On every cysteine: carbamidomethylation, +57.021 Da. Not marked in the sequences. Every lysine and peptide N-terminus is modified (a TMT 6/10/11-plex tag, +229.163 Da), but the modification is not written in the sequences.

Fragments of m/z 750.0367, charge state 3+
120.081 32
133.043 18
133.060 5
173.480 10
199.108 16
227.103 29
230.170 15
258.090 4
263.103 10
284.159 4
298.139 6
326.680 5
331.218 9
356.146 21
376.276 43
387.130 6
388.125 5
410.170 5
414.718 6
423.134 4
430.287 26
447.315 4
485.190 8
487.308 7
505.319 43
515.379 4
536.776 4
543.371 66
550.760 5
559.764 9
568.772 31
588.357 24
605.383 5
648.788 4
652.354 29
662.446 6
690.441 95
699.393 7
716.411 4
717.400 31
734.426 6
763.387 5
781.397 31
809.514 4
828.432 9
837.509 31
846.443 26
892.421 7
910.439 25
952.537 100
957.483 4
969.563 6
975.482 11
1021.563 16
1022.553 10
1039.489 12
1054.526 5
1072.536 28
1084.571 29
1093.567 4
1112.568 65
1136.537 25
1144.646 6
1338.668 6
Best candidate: TVLFFDCPEEEM(ox)EK
Chance of being right: 0.99
Next best: -
PTMs: oxidation on M12
Monoisotopic mass: 2247.0845 Da
Mass error: +1.7 ppm
Share of listed intensity explained: 88%
Cleavages seen: 13 of 13
Observed mass: 2247.088 Da
Residues whose order the peaks leave open: none
What each peak is:
| m/z | ion |
|---|---|
| 376.276 | y1 |
| 505.319 | y2 |
| 652.354 | y3 |
| 326.680 | y3^2 |
| 781.397 | y4 |
| 910.439 | y5 |
| 1039.489 | y6 |
| 1136.537 | y7 |
| 568.772 | y7^2 |
| 648.788 | y8^2 |
| 331.218 | b1 |
| 430.287 | b2 |
| 543.371 | b3 |
| 690.441 | b4 |
| 837.509 | b5 |
| 952.537 | b6 |
| 1112.568 | b7 |
| 1338.668 | b9 |
| 487.308 | y2-H2O |
| 588.357 | y3-CH4SO |
| 717.400 | y4-CH4SO |
| 763.387 | y4-H2O |
| 846.443 | y5-CH4SO |
| 975.482 | y6-CH4SO |
| 1072.536 | y7-CH4SO |
| 536.776 | y7-CH4SO^2 |
| 559.764 | y7-H2O^2 |
| 515.379 | a3 |
| 662.446 | a4 |
| 809.514 | a5 |
| 1084.571 | a7 |
| 199.108 | int PE-CO |
| 227.103 | int PE |
| 258.090 | int CP |
| 263.103 | int FD |
| 356.146 | int PEE |
| 410.170 | int FFD |
| 423.134 | int FDC |
| 485.190 | int PEEE |
| 120.081 | Imm-F |
| 133.043 | Imm-C(cam) |
| 230.170 | cleaved tag |

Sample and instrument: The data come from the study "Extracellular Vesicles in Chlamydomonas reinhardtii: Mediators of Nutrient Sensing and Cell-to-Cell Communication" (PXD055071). Derived from Chlamydomonas reinhardtii. The sample: material: extracellular vesicles from culture medium. Digestion enzyme: trypsin. Spectra were recorded on Orbitrap Fusion using HCD fragmentation.